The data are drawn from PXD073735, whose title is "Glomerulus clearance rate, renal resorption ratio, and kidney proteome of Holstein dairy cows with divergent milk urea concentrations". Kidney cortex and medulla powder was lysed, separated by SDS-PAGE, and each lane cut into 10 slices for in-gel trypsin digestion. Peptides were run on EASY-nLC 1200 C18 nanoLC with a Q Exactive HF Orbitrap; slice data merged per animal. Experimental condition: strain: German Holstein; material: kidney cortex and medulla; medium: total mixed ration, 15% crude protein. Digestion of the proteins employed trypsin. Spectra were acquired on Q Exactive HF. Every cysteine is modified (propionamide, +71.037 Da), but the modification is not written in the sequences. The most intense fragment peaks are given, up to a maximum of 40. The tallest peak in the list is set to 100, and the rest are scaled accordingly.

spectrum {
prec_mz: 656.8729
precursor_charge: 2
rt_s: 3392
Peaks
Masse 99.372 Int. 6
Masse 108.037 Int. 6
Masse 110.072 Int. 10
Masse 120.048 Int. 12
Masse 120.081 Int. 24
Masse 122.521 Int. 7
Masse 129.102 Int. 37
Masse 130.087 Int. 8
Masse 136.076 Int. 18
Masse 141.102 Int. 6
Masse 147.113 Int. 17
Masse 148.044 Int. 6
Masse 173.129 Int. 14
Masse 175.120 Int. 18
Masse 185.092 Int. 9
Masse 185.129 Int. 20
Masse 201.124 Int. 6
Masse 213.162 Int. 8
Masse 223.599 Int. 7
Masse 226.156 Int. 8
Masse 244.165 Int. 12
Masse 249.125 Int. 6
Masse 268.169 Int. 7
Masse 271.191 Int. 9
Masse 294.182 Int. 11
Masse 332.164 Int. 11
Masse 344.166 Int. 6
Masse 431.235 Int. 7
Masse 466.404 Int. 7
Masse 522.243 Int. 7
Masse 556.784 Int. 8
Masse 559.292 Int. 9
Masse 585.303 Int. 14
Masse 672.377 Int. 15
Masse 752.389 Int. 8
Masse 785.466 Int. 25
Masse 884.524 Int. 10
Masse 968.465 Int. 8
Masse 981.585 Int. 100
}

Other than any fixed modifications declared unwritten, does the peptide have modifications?
Yes, the peptide carries oxidation on M3.

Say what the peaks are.
ion	m/z
y1 +R	175.120
y4 +GQA	431.235
y5 +Q	559.292
y6 +L	672.377
y7 +L	785.466
y8 +V	884.524
y9 +P	981.585
b2 +AL	185.129
b3 +M[Oxidation]	332.164
int VL	213.162
int M[Oxidation]PV	344.166

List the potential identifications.
ALM[Oxidation]PVLLQGQAR - 99%